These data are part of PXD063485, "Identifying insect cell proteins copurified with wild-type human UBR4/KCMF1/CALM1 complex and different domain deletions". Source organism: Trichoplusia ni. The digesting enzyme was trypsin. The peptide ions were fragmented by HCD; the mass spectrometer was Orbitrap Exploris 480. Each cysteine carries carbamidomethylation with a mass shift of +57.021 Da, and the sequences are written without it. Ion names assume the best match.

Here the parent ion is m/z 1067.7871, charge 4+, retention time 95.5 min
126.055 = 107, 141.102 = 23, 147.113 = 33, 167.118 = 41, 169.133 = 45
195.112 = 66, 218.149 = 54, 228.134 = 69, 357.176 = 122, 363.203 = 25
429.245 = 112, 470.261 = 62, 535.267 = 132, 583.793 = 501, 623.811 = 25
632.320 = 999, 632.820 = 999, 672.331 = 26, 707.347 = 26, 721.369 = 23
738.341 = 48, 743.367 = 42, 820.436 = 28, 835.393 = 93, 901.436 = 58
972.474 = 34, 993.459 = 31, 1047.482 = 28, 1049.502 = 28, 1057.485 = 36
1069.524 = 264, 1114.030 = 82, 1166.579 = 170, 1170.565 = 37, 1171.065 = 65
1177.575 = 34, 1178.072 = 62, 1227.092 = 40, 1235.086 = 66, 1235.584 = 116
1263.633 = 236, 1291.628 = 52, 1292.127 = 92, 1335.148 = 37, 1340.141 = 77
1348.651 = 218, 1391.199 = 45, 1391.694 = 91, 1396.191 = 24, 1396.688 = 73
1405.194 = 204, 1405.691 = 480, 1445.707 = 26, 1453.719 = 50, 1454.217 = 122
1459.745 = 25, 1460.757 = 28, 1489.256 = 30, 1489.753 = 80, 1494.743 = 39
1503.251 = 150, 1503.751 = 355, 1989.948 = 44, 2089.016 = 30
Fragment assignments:
147.113	y1
218.149	y2
429.245	y4
672.331	y6
743.367	y7
901.436	y9
972.474	y10
1069.524	y11
535.267	y11^2
1166.579	y12
583.793	y12^2
1263.633	y13
632.320	y13^2
1459.745	y15
228.134	b2
357.176	b3
470.261	b4
1989.948	b17
2089.016	b18
1177.575	b20^2
1235.086	b21^2
1291.628	b22^2
1348.651	b23^2
1405.194	b24^2
1453.719	b25^2
1503.251	b26^2
623.811	y13-NH3^2
721.369	y15-H2O^2
1340.141	b23-NH3^2
1396.191	b24-H2O^2
1396.688	b24-NH3^2
1494.743	b26-NH3^2
167.118	int. PP-CO
195.112	int. PP
363.203	int. PPPA
632.820	y13^2 isotope
1178.072	b20^2 isotope
1235.584	b21^2 isotope
1292.127	b22^2 isotope
1405.691	b24^2 isotope
1454.217	b25^2 isotope
1460.757	y15 isotope
1503.751	b26^2 isotope
Possible peptides:
  LNELLETSNFQNRDLSDVHQDLNIPVPPPASAANEPNAK: almost certain
Modifications: none; Matched intensity: 86%; Cleavages seen: 21 of 38; Protein: Proteasome activator complex subunit 3 isoform X1 (LOC113498463, A0A7E5W0X8); Order not shown by the fragments: L1-N2, L5-D17, H19-Q20, S31-A32, N34-E35, P36-N37